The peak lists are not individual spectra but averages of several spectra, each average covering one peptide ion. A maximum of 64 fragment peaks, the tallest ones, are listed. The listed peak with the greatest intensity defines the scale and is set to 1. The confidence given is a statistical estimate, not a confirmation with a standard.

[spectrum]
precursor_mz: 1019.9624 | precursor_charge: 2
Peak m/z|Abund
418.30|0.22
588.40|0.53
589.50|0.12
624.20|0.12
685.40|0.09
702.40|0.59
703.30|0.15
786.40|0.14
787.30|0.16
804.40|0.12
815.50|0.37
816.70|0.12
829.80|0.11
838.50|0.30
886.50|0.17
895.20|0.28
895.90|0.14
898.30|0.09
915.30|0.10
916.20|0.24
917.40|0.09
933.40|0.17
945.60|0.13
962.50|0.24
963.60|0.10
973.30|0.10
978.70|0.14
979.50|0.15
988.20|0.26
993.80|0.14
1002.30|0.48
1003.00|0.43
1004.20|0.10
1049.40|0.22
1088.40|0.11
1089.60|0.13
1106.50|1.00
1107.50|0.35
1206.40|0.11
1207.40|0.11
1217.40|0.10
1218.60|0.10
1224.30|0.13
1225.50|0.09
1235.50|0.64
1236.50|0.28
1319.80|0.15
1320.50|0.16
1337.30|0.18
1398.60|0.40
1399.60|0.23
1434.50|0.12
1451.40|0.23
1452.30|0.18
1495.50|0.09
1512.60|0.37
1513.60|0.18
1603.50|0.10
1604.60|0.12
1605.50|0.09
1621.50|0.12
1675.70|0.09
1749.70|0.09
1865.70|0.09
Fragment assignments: {"y3": 418.30, "y5": 588.40, "y6": 702.40, "y7": 815.50, "y8": 962.50, "y9": 1049.40, "y10": 1106.50, "y11": 1235.50, "y12": 1398.60, "y13": 1512.60, "y14": 1675.70, "y14^2": 838.50, "y15^2": 895.20, "b6": 804.40, "b7": 933.40, "b10": 1224.30, "b12": 1451.40, "b14": 1621.50, "b15": 1749.70, "y6-NH3": 685.40, "y10-H2O": 1088.40, "y11-NH3": 1218.60, "b5-NH3": 624.20, "b6-H2O": 786.40, "b6-NH3": 787.30, "b7-H2O": 915.30, "b7-NH3": 916.20, "b8-NH3": 973.30, "b10-H2O": 1206.40, "b10-NH3": 1207.40, "b11-NH3": 1320.50, "b12-NH3": 1434.50, "b14-NH3": 1604.60, "y5 13C": 589.50, "y6 13C": 703.30, "y8 13C": 963.60, "y10 13C": 1107.50, "b10 13C": 1225.50, "y11 13C": 1236.50, "y12 13C": 1399.60, "b12 13C": 1452.30, "y13 13C": 1513.60, "b14-NH3 13C": 1605.50}
Interpretation: SYLYNYEGSM[+15.9949]LNGLQDR
Estimated probability: 0.99
Other contenders: n/a
Mods: oxidation on M10 | Molecular formula: C88H131N23O31S | Monoisotopic mass: 2037.9102 Da | Bond coverage: 13 of 16 | From protein: Vitellogenin-2 (VTG2, P02845) | Position in protein: 29-45 | Species: Gallus gallus | Order taken from the database: S1-Y2, G13-L14, D16-R17

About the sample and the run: Species of origin: Gallus gallus. Precursors were fragmented using CID. Low-resolution MS/MS; allow 0.5 m/z on fragment masses.